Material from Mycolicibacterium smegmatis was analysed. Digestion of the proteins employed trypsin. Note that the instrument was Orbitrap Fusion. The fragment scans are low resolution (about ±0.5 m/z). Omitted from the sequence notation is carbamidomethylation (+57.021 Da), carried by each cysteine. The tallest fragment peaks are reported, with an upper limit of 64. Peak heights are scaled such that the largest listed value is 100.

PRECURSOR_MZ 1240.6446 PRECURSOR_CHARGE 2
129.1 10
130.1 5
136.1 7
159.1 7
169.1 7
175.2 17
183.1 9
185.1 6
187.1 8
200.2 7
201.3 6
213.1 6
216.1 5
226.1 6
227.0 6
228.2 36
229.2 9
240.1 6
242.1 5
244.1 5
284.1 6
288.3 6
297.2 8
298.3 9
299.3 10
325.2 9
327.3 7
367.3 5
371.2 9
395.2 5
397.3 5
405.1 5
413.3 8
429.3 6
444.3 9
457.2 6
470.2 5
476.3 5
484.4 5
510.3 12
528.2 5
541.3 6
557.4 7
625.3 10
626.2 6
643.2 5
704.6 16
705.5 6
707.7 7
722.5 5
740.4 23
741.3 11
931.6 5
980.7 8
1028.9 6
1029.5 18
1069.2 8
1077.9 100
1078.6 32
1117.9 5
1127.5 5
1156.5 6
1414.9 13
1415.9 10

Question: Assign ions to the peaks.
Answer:
175.2  y1 +R
288.3  y2 +L
444.3  y4 +GV
557.4  y5 +L
704.6  y6 +F
931.6  y8 +KV
1117.9  y9 +W
1414.9  y12 +PAE
980.7  y17^2
1077.9  y19^2 +PP
129.1  b2 +AG
228.2  b3 +V
327.3  b4 +V
200.2  a3
299.3  a4
159.1  imm W
705.5  y6 iso1
1415.9  y12 iso1

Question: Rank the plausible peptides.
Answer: AGVVPPAEDDDPAEWKVFLGVLR (99%)

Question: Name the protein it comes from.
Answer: Adenosylhomocysteinase (ahcY, A4ZHR8), residues 164 to 186.

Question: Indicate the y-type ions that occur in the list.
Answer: y1, y2, y4, y5, y6, y8, y9, y12, y17 and y19.

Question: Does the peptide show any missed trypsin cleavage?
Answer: missed=1; after K16.